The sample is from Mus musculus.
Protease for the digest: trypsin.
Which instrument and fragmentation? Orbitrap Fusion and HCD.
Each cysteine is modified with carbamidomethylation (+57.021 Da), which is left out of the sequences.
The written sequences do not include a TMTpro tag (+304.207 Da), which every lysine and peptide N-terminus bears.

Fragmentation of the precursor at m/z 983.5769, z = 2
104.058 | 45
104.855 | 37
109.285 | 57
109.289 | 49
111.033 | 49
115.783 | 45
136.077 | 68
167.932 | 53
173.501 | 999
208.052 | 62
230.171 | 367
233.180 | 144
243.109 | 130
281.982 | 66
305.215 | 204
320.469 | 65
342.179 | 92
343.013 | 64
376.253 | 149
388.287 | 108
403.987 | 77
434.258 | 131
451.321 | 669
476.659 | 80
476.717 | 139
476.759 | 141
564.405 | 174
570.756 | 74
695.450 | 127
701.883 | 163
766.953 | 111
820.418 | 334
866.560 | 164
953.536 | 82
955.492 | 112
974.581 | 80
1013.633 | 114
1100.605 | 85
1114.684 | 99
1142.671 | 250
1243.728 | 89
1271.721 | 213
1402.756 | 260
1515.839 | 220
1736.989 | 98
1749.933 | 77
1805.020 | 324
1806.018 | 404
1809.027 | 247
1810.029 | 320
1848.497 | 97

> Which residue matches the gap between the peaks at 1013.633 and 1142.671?
The match is glutamate (E): gap 129.038, residue mass 129.043.

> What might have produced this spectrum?
1) EKFEEMIK (prob. 99%)

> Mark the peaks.
ion	m/z
y1	451.321
b6	1402.756
b4	1142.671
b7	1515.839
b5	1271.721
intact tag	305.215
y2	564.405
b2	866.560
b6^2+	701.883
b1	434.258
y3	695.450
b3	1013.633
y7^2+	766.953
a4	1114.684
a5	1243.728
y6	1100.605
y5	953.536
parent-18^2+	974.581